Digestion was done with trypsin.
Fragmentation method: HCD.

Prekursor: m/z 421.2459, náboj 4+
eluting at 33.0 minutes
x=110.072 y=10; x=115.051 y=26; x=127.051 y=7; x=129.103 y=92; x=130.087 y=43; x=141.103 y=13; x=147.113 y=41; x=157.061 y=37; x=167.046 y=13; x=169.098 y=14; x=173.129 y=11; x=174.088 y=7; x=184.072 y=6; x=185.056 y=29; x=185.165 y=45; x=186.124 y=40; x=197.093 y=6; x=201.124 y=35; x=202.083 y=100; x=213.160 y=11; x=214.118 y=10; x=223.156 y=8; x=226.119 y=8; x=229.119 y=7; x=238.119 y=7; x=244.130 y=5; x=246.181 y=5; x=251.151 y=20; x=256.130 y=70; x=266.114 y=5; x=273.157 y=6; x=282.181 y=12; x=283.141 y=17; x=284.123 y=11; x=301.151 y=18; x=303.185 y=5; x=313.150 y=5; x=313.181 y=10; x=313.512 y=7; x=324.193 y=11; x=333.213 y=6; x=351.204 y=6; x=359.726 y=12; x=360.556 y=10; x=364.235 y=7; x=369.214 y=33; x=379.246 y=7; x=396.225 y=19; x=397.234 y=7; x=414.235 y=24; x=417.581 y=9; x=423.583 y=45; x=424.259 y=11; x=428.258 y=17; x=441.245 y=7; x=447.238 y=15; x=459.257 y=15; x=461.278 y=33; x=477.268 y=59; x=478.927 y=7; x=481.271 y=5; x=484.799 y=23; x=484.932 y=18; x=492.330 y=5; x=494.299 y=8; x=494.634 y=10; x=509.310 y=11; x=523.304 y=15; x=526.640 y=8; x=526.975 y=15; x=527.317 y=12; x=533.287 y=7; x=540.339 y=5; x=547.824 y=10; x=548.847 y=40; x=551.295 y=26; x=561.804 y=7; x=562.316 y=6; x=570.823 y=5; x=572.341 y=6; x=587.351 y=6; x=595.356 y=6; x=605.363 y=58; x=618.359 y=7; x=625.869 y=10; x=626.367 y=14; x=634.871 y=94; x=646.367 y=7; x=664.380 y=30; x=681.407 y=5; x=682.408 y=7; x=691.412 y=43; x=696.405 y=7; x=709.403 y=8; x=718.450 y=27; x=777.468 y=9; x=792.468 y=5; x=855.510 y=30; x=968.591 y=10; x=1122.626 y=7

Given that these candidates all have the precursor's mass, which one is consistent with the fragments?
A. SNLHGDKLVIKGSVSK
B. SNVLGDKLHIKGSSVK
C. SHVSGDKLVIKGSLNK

B - SNVLGDKLHIKGSSVK. The number of matched b and y ions is 9 for A, 21 for B and 2 for C.

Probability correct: 0.99
Assignments: 110.072 = imm H | 129.103 = y1-18 | 130.087 = y1-17 | 147.113 = y1 | 174.088 = a2 | 184.072 = b2-18 | 185.056 = b2-17 | 185.165 = int VL-28 | 186.124 = int KG | 202.083 = b2 | 213.160 = int VL | 214.118 = int NV | 223.156 = int LH-28 | 244.130 = int DK | 246.181 = y2 | 251.151 = int LH | 273.157 = a3 | 283.141 = b3-18 | 284.123 = b3-17 | 301.151 = b3 | 303.185 = y6^2 | 333.213 = y3 | 359.726 = y7^2 | 364.235 = int LHI | 379.246 = int KLH | 396.225 = b4-18 | 414.235 = b4 | 423.583 = y12^3 | 428.258 = y8^2 | 459.257 = y5-18 | 461.278 = y13^3 | 477.268 = y5 | 484.799 = y9^2 | 492.330 = int KLHI | 494.299 = y14^3 | 494.634 = y14^3 isotope | 540.339 = y10-17^2 | 548.847 = y10^2 | 587.351 = y6-18 | 605.363 = y6 | 625.869 = y12-18^2 | 626.367 = y12-18^2 isotope | 634.871 = y12^2 | 682.408 = y13-18^2 | 691.412 = y13^2 | 718.450 = y7 | 855.510 = y8 | 968.591 = y9